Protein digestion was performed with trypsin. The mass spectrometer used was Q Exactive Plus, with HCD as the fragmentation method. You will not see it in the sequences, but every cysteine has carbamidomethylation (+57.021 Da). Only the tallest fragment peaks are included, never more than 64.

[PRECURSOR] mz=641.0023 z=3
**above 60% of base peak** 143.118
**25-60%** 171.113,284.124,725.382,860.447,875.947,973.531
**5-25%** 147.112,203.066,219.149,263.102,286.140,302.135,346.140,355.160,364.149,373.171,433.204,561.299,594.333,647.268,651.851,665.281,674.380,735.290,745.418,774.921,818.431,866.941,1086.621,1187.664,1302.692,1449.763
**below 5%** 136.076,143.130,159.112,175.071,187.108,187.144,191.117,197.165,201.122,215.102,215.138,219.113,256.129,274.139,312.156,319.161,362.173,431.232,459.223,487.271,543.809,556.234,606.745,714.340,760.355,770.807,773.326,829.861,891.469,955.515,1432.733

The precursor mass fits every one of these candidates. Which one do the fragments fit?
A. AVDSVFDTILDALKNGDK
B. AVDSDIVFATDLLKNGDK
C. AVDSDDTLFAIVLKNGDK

Pick A, AVDSVFDTILDALKNGDK. For the b and y ions, the match counts are 23 for A, 11 for B and 11 for C.

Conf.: near certain
Fragment matches:
147.112	y1
319.161	y3
433.204	y4
561.299	y5
674.380	y6
745.418	y7
860.447	y8
973.531	y9
487.271	y9++
1086.621	y10
543.809	y10++
1187.664	y11
594.333	y11++
1302.692	y12
651.851	y12++
1449.763	y13
725.382	y13++
774.921	y14++
818.431	y15++
875.947	y16++
171.113	b2
286.140	b3
373.171	b4
302.135	y3-NH3
955.515	y9-H2O
1432.733	y13-NH3
866.941	y16-H2O++
355.160	b4-H2O
143.118	a2
159.112	internal-SV-CO
175.071	internal-DS-CO
187.108	internal-SV
187.144	internal-TI-CO
203.066	internal-DS
215.102	internal-VD
215.138	internal-TI
263.102	internal-FD
346.140	internal-FDT-H2O
362.173	internal-VFD
364.149	internal-FDT